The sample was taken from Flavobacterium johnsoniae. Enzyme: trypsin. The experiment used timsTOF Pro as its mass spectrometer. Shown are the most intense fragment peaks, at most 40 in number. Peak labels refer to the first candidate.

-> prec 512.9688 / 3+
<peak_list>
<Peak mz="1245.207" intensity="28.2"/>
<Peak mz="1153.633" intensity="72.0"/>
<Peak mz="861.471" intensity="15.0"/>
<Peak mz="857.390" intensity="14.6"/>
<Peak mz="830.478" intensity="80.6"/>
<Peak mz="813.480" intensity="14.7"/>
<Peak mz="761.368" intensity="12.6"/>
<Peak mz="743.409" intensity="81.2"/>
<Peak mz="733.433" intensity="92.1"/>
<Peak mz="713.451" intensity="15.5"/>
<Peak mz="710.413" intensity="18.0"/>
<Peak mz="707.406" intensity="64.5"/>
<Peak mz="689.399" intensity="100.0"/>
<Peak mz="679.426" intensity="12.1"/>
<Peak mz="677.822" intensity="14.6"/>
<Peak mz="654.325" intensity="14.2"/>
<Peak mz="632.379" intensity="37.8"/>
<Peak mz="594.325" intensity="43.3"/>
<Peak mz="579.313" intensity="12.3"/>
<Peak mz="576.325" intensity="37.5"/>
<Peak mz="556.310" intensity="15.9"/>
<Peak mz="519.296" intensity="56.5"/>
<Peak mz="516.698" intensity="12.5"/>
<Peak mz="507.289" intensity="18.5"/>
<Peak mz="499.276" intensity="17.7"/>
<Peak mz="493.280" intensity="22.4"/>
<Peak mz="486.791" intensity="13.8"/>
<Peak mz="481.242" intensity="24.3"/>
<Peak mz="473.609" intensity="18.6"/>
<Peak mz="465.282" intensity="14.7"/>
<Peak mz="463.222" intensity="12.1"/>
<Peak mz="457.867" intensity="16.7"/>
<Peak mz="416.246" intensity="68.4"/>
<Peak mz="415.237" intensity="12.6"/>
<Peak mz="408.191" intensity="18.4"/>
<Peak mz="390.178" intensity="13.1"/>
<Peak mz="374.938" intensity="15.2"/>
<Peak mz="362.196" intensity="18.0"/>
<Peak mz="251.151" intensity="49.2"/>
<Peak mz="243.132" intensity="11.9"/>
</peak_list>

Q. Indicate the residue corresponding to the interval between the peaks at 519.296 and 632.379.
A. The distance between the peaks is 113.083, which fits the residue mass of leucine or isoleucine (L/I), 113.084.

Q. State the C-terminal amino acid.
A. Lysine, i.e. K.

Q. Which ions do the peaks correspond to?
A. 519.296: y5; 632.379: y6 +L; 733.433: y7 +T; 830.478: y8 +P; 251.151: b2 +LH; 493.280: b4 +EI; 594.325: b5 +T; 707.406: b6 +I; 576.325: b5-H2O; 689.399: b6-H2O; 465.282: a4; 507.289: prec-NH3+++; 243.132: internal EI; 415.237: internal LMIG; 481.242: internal HEIT

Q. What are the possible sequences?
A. LHEITIPTLMIGAK
Match confidence: very high
Also possible: nothing close